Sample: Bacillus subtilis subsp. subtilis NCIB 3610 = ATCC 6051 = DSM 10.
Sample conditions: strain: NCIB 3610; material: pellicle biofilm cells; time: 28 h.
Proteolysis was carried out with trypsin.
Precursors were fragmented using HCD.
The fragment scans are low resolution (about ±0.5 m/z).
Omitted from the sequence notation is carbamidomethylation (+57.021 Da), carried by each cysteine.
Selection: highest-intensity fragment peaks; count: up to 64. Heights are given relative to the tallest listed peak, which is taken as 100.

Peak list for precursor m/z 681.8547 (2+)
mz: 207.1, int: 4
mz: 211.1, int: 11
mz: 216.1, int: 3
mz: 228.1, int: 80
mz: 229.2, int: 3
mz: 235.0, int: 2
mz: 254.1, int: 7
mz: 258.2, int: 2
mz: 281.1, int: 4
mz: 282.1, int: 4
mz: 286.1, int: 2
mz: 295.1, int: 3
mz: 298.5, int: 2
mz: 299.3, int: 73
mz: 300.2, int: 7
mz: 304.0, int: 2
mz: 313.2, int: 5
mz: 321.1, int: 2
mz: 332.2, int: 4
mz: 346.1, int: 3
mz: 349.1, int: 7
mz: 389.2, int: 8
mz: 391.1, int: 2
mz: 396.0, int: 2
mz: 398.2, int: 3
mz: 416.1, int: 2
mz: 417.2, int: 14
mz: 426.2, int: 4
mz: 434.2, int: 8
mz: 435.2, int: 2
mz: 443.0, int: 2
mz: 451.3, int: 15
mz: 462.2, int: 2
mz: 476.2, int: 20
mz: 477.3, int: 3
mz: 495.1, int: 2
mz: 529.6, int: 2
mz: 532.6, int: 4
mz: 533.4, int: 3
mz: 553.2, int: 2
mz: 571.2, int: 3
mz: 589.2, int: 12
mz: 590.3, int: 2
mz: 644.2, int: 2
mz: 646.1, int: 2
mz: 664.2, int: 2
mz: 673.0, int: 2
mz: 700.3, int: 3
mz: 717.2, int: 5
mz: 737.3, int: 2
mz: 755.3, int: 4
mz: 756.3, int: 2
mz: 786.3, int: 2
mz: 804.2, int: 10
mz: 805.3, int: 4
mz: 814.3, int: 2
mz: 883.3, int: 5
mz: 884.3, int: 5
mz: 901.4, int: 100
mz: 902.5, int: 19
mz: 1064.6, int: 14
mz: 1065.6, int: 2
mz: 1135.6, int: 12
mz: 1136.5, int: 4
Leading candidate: LNAYPSQLSGGQK (confidence 99%)
PTMs: none
Molecular formula: C59H95N17O20
Precursor mass error: +0.7 ppm
Matched intensity: 78%
Backbone bonds with an ion: 8 of 12
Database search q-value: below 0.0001
Peak assignments:
211.1  b2-NH3
228.1  b2
258.2  y2-NH3
281.1  b3-H2O
295.1  y6^2
299.3  b3
332.2  y3
389.2  y4
434.2  a4
451.3  y9^2
462.2  b4
476.2  y5
477.3  y5 M+1
571.2  y6-H2O
589.2  y6
590.3  y6 M+1
700.3  y7-NH3
804.2  y8
805.3  y8 M+1
883.3  y9-H2O
884.3  y9-NH3
901.4  y9
902.5  y9 M+1
1064.6  y10
1065.6  y10 M+1
1135.6  y11
1136.5  y11 M+1